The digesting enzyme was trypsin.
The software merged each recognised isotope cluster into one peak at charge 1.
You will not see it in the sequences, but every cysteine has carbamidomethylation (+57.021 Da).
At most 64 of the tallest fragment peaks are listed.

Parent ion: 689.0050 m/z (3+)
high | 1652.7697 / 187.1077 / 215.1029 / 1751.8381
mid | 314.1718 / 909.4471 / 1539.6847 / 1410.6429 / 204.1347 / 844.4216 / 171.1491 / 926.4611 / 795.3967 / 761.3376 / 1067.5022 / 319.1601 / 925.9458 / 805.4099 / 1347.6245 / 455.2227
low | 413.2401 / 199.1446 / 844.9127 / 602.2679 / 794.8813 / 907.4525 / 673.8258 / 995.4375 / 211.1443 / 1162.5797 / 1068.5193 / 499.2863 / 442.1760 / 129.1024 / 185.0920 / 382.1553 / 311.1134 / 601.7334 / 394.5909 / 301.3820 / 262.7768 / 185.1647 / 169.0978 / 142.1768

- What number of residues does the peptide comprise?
  Number of residues: 18.

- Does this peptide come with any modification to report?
  Yep: oxidation on M8.

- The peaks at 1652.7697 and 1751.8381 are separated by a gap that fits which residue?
  Taking the difference yields 99.0684, in agreement with valine (V), residue mass 99.0684.

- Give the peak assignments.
  1652.77 (y(14)); 187.11 (a(2)); 215.10 (b(2)); 1751.84 (y(15)); 314.17 (b(3)); 1539.68 (y(13)); 1410.64 (y(12)); 204.13 (y(2)); 171.15 (internal-VV-CO); 761.34 (y(13)-H2O 2+); 319.16 (y(3)); 805.41 (y(7)); 413.24 (b(4)); 199.14 (internal-VV); 129.10 (y(1)-H2O)

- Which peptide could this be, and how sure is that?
  DVVVLETM[+15.9949]EDIDKDKDGK, 99%